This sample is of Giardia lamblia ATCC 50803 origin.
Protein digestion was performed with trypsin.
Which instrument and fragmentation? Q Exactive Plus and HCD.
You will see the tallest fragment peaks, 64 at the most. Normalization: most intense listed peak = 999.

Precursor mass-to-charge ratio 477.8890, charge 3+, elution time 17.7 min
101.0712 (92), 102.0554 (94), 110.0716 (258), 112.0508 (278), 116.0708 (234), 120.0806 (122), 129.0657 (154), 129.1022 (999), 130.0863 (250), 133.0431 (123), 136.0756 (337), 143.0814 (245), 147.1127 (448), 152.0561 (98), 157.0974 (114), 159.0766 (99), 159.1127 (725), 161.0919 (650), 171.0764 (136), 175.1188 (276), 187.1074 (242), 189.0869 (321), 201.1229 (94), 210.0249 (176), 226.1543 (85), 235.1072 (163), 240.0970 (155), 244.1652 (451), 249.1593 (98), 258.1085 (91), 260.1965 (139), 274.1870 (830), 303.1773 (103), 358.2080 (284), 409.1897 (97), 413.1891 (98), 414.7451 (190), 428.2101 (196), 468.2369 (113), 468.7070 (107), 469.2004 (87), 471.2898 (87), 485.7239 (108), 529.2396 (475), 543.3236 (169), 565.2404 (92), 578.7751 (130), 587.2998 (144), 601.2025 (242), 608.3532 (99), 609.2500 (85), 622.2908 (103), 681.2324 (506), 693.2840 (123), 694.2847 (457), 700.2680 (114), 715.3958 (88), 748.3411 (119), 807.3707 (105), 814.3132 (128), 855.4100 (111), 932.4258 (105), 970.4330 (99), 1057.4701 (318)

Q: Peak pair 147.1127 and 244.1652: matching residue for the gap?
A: The peaks are 97.0525 apart, matching proline (P) with residue mass 97.0528.

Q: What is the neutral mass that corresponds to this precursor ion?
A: Using (m/z − 1.00728) × 3, the mass is 1430.645 Da.

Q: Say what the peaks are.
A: {"y1 +K": 147.1127, "y2 +P": 244.1652, "y3 +N": 358.2080, "y4 +I": 471.2898, "y5 +H": 608.3532, "y7 +SC[Carbamidomethyl]": 855.4100, "y7²⁺": 428.2101, "y8 +D": 970.4330, "y8²⁺": 485.7239, "y9 +S": 1057.4701, "y9²⁺": 529.2396, "y10²⁺ +V": 578.7751, "y11²⁺ +S": 622.2908, "b2 +TS": 189.0869, "y1-H2O": 129.1022, "y1-NH3": 130.0863, "y2-H2O": 226.1543, "b2-H2O": 171.0764, "b3-H2O": 258.1085, "a2": 161.0919, "imm(H)": 110.0716, "imm(C(cam))": 133.0431}

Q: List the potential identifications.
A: TSSVSDSC[Carbamidomethyl]HINPK
Conf.: secure

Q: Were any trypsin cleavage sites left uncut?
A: No.

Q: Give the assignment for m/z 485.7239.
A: Assignment for m/z 485.7239: y8²⁺, i.e. the last 8 residues (DSCHINPK), charge 2+.